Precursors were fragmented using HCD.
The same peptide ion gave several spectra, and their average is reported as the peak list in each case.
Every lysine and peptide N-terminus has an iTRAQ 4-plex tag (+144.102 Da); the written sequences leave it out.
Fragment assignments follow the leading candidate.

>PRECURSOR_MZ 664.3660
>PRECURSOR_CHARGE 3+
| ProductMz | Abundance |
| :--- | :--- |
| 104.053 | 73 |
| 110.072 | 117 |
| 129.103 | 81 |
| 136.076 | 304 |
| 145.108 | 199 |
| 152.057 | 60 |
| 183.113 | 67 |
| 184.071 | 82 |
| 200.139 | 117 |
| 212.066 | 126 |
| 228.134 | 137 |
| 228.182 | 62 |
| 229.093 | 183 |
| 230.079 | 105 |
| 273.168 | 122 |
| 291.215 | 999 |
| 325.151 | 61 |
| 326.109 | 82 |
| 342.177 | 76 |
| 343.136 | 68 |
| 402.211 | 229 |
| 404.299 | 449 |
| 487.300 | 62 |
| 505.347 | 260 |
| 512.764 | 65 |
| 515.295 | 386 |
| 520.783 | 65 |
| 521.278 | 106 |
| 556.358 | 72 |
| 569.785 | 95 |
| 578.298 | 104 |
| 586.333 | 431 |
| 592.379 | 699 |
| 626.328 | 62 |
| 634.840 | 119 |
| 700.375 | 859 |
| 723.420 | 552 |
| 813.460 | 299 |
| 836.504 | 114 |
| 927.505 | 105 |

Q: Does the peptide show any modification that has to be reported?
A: No, nothing to report.

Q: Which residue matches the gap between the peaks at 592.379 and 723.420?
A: Peak-to-peak difference 131.041; matches methionine (M), residue mass 131.040.

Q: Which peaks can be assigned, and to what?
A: 291.215 is y1 +K, 404.299 is y2 +L, 505.347 is y3 +T, 592.379 is y4 +S, 723.420 is y5 +M, 836.504 is y6 +L, 273.168 is b1 +Q, 402.211 is b2 +E, 515.295 is b3 +L, 586.333 is b4 +A, 700.375 is b5 +N, 813.460 is b6 +I, 927.505 is b7 +N, 487.300 is a3, 200.139 is internal-NI-CO, 228.134 is internal-NI, 229.093 is internal-NN, 342.177 is internal-NIN, 343.136 is internal-NNN, 104.053 is imm. M, 145.108 is intact tag

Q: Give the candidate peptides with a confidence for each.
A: QELANINNNLMSTLK, probability 99%